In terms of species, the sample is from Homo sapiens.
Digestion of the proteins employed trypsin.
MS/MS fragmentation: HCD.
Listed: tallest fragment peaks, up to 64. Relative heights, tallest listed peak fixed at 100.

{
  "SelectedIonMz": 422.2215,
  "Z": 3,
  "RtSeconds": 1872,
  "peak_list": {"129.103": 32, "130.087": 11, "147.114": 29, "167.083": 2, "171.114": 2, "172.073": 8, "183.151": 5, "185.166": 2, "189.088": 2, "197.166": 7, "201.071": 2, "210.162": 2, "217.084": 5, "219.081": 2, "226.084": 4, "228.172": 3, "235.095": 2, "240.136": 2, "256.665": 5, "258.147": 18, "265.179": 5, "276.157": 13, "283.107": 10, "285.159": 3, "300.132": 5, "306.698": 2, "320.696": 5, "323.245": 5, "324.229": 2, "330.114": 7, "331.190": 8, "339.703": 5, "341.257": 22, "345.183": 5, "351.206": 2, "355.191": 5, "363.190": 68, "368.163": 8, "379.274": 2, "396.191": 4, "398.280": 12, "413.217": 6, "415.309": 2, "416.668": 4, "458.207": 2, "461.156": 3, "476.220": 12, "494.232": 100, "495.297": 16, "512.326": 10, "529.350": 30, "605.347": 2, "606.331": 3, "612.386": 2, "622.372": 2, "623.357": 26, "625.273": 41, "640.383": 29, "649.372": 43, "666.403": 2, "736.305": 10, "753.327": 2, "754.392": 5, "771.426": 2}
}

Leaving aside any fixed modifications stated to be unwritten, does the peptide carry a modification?
No, nothing to report.

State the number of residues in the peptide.
Residues: 11.

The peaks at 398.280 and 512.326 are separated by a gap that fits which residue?
Spacing 114.046 -> asparagine (N), residue mass 114.043.

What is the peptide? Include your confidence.
KVLGNQMMSEK
Assignment confidence: secure, 99%
Other contenders: nothing close

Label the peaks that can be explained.
y1-H2O = 129.103, y1-NH3 = 130.087, y1 = 147.114, internal LG = 171.114, internal GN = 172.073, internal SE-CO = 189.088, internal MS-H2O = 201.071, b2-H2O = 210.162, internal SE = 217.084, internal MS = 219.081, b2 = 228.172, b5 2+ = 256.665, y2-H2O = 258.147, y2 = 276.157, internal LGN = 285.159, internal GNQ = 300.132, b6 2+ = 320.696, b3-H2O = 323.245, b3-NH3 = 324.229, b3 = 341.257, y3-H2O = 345.183, y3 = 363.190, y6-H2O 2+ = 368.163, b4 = 398.280, internal LGNQ = 413.217, y4-H2O = 476.220, y4 = 494.232, b5-NH3 = 495.297, b5 = 512.326, a6 = 612.386, b6-H2O = 622.372, b6-NH3 = 623.357, y5 = 625.273, b6 = 640.383, y6-NH3 = 736.305, y6 = 753.327, b7-NH3 = 754.392, b7 = 771.426

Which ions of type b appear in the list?
b2, b3, b4, b5, b6 and b7.

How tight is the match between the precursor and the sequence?
By calculation the m/z is 422.2178, which means an error of +8.8 ppm.